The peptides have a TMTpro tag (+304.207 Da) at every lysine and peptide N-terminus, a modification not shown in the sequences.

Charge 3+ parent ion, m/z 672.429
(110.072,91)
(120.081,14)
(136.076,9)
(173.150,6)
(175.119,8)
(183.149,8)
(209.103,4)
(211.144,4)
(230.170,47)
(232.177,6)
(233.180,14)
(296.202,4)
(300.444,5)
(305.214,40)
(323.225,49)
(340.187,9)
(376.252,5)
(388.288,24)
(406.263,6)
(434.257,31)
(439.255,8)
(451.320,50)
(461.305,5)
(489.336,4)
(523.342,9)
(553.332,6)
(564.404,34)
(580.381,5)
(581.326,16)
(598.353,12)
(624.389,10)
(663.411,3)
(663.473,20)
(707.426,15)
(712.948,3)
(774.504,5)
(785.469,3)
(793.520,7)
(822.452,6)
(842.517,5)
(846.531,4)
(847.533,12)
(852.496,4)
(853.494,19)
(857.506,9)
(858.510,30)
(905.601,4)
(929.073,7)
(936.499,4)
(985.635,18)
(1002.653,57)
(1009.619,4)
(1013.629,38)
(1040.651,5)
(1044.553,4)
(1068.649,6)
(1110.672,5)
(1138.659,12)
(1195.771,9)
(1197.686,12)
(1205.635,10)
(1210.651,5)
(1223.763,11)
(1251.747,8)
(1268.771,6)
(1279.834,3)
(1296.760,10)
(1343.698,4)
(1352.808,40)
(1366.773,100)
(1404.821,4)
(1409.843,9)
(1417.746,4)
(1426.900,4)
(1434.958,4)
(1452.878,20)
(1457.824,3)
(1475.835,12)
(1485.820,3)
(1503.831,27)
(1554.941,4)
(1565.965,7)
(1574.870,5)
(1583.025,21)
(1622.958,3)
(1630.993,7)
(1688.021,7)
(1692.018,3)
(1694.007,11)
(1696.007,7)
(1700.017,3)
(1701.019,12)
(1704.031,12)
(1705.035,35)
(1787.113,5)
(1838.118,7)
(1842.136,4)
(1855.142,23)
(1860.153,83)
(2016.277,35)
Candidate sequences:
1. EFKPIEVLK (99%)
Calculated monoisotopic mass: 2014.2648 Da; Protein's organism: Homo sapiens; Neutral mass: 2014.265 Da
Assigned peaks: imm(F) (120.081), intact tag (305.214), int. PIE (340.187), a1 (406.263), b1 (434.257), int. PIEV (439.255), y1 (451.320), a2 (553.332), y2 (564.404), b2 (581.326), y3 (663.473), y4-18 (774.504), y5 (905.601), a3 (985.635), y6 (1002.653), b3 (1013.629), b4 (1110.672), a5 (1195.771), b5 (1223.763), b6 (1352.808), y7 (1434.958)

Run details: Sample origin: Homo sapiens. For digestion, trypsin was used. MS used: Q Exactive HF-X. Processing: isotope clusters collapsed and converted to charge 1; other peaks left as measured.